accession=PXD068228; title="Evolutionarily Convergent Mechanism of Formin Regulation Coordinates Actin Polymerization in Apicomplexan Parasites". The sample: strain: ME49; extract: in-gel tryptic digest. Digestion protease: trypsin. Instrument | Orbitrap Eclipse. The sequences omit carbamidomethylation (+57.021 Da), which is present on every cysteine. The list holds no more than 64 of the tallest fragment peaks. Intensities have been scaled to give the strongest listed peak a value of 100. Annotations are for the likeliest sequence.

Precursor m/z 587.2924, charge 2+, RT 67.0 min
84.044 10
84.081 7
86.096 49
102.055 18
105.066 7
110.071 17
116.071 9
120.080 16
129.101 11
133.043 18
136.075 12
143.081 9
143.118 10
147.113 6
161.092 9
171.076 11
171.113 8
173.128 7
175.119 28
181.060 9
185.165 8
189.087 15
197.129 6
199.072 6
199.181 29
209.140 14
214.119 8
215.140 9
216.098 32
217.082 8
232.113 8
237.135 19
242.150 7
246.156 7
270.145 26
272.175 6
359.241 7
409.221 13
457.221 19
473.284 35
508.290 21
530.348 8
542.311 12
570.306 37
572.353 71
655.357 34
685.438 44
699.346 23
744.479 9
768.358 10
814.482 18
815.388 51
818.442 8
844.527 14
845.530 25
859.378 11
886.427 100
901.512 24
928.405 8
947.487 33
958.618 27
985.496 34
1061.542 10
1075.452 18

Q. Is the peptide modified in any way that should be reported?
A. No, none.

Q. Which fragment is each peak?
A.
m/z 175.119: y1
m/z 409.221: y3
m/z 508.290: y4
m/z 655.357: y5
m/z 815.388: y6
m/z 886.427: y7
m/z 985.496: y8
m/z 189.087: b2
m/z 171.076: b2-H2O
m/z 270.145: b3-H2O
m/z 161.092: a2
m/z 120.080: immonium F
m/z 133.043: immonium C(cam)

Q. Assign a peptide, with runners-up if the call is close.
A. STVACFVSFR
Estimated probability: 99%